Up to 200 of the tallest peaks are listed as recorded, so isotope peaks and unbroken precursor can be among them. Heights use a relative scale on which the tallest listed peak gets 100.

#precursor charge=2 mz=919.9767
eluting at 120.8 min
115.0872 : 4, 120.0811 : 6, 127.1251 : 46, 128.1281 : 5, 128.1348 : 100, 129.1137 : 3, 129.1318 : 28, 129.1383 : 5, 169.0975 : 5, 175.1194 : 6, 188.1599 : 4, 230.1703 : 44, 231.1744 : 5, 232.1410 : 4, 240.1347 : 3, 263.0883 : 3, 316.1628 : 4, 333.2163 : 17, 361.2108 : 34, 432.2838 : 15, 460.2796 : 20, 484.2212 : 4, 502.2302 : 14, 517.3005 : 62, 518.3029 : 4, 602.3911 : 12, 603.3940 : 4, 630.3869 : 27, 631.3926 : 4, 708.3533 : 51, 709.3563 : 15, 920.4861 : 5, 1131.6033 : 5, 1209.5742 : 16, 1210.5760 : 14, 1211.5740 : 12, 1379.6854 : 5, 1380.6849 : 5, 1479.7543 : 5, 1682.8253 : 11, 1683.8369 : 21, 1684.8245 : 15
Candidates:
* (tmt)-MVGLPAAFDMMLTGR - 99%
Mods: a TMT 6/10/11-plex tag on the N-terminus
Calculated monoisotopic mass: 1837.9456 Da
Intensity explained: 90%
Species: Danio rerio
Neutral mass: 1837.939 Da
Assignments: 175.1194 y1 +R, 232.1410 y2 +G, 708.3533 y6, 1209.5742 y11, 1379.6854 y13 +GL, 361.2108 b1 +(tmt)-M, 460.2796 b2 +V, 517.3005 b3 +G, 630.3869 b4 +L, 1131.6033 b9, 316.1628 y3-NH3, 333.2163 a1, 432.2838 a2, 602.3911 a4, 169.0975 int PA, 240.1347 int PAA, 263.0883 int MM, 502.2302 int PAAFD, 120.0811 Imm-F, 129.1137 Imm-R, 230.1703 whole tag, 127.1251 reporter, 128.1281 reporter, 128.1348 reporter, 129.1318 reporter, 129.1383 reporter, 231.1744 whole tag isotope, 518.3029 b3 isotope, 603.3940 a4 isotope, 631.3926 b4 isotope, 709.3563 y6 isotope, 1210.5760 y11 isotope, 1211.5740 y11 2nd isotope, 1380.6849 y13 isotope

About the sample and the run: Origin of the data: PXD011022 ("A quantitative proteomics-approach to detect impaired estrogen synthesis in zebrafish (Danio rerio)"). The sample was prepared from Danio rerio. Sample details: material: liver; time: 21 days exposure. Digestion was done with trypsin. MS instrument: Q Exactive.